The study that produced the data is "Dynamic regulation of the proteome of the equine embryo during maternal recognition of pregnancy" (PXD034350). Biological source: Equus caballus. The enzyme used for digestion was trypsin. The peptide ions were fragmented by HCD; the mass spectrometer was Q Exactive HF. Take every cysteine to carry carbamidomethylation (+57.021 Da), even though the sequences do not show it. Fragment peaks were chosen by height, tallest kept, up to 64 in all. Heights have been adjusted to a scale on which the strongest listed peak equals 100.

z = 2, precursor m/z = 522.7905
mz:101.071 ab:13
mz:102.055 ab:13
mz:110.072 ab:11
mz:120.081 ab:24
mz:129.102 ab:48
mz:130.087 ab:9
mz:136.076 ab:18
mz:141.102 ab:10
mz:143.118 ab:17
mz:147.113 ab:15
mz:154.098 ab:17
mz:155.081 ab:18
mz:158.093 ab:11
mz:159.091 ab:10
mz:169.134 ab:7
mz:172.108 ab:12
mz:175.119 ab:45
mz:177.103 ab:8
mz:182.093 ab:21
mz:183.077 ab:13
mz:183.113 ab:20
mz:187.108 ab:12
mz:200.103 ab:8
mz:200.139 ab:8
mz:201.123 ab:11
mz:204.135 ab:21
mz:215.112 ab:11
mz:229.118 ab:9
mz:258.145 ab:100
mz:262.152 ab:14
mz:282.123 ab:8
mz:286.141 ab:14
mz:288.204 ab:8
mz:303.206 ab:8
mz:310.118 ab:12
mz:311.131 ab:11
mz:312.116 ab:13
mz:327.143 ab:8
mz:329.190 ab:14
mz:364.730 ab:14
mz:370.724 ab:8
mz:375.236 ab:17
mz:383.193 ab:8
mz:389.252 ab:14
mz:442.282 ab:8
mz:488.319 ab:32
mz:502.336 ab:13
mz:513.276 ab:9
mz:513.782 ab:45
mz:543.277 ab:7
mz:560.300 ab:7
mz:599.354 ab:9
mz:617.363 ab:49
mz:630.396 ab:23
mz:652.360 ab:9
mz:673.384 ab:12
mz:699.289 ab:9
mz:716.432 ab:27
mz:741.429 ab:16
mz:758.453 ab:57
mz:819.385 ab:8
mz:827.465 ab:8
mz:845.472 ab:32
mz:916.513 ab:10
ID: QAEVELLSR
Posterior probability: 99%
Chemical formula: C44H77N13O16; Calculated mass: 1043.5611 Da; Precursor error: +5.1 ppm; Bonds covered: 8 of 8; From protein: sphingosine N-acyltransferase (CERS2, F7AMZ3); Residues: 369-377; Organism: Equus caballus
Fragment ions: a(1) 101.071 | immonium E 102.055 | y(1)-NH3 158.093 | a(2) 172.108 | y(1) 175.119 | b(2)-H2O 182.093 | b(2)-NH3 183.077 | b(2) 200.103 | y(2) 262.152 | b(3)-NH3 312.116 | y(3) 375.236 | y(4) 488.319 | precursor-H2O++ 513.782 | y(5)-H2O 599.354 | y(5) 617.363 | y(6) 716.432 | y(7)-H2O 827.465 | y(7) 845.472 | y(8) 916.513